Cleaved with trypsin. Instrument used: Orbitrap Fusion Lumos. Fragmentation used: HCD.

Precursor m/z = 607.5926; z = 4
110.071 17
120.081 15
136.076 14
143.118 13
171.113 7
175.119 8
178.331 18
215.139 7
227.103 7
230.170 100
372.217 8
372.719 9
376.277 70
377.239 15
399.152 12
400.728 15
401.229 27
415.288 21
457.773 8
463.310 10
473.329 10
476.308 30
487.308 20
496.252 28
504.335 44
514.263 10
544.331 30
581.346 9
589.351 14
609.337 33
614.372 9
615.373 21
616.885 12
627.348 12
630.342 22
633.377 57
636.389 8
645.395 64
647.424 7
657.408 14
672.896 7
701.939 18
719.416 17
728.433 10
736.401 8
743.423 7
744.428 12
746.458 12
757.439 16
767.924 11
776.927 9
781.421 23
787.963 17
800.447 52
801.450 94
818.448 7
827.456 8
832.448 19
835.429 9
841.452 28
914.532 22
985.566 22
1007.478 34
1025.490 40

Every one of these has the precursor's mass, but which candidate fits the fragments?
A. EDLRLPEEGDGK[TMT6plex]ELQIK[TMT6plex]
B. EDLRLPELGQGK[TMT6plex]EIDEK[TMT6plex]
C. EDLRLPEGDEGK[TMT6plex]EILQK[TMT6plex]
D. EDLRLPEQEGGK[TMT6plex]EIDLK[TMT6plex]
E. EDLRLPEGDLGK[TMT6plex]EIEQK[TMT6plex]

E

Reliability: 99%
Ions assigned:
tag ion 230.170
y1 376.277
y7^2 645.395
y3 633.377
y2 504.335
b9 1025.490
b9-H2O 1007.478
b5-H2O 609.337
int. GK[TMT6plex]E 544.331
b4-H2O 496.252
b13^2 841.452
y3-H2O 615.373
int. GK[TMT6plex] 415.288
y2-NH3 487.308
b13-H2O^2 832.448
y8^2 701.939
y10^2 787.963
int. LG-CO 143.118
y6^2 616.885
int. PEGD 399.152
b5 627.348
y4 746.458
b12-H2O^2 767.924
y15^3 728.433
b4 514.263
b7-H2O 835.429
b12^2 776.927
y7-H2O^2 636.389
int. LG 171.113
int. PE 227.103